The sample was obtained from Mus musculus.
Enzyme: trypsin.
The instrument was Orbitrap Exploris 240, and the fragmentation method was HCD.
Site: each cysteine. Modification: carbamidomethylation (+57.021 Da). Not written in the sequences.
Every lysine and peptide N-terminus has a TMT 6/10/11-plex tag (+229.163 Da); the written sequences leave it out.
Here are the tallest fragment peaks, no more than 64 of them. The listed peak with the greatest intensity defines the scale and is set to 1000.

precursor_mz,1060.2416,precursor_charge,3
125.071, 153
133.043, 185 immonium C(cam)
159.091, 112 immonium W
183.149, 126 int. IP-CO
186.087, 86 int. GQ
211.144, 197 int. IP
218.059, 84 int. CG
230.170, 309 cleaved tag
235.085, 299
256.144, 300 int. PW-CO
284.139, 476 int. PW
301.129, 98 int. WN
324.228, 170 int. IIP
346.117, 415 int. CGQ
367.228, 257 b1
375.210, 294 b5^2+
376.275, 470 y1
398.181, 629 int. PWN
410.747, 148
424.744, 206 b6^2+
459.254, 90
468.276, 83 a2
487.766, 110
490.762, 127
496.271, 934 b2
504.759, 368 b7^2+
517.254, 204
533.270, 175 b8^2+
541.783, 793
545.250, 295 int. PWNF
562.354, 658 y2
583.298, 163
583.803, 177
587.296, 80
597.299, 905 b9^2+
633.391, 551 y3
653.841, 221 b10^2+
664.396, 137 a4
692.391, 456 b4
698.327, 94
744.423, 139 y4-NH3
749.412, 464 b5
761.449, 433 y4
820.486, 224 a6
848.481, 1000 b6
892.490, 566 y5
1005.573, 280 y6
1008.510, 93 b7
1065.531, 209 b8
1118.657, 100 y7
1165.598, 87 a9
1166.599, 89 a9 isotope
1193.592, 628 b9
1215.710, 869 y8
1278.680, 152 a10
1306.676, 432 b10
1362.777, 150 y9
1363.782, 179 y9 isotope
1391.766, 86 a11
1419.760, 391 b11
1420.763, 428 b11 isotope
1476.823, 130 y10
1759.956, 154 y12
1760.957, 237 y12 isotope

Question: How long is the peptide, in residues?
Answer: A total of 23 residues.

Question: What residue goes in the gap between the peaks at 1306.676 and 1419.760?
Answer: The gap is 113.084, which matches leucine or isoleucine (L/I), residue mass 113.084.

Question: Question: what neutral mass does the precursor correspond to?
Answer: Taking the proton mass 1.00728 off the m/z and then multiplying by 3 gives 3177.703 Da.

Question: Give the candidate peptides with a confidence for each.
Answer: HEPVGVCGQIIPWNFPLLMQAWK
ID confidence: very strong, 99%

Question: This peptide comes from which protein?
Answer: Aldehyde dehydrogenase, mitochondrial (Aldh2, P47738), residues 175 to 197.

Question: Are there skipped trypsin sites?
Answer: No site was missed.

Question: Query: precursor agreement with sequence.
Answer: We calculate m/z 1060.2415, so the error is +0.1 ppm.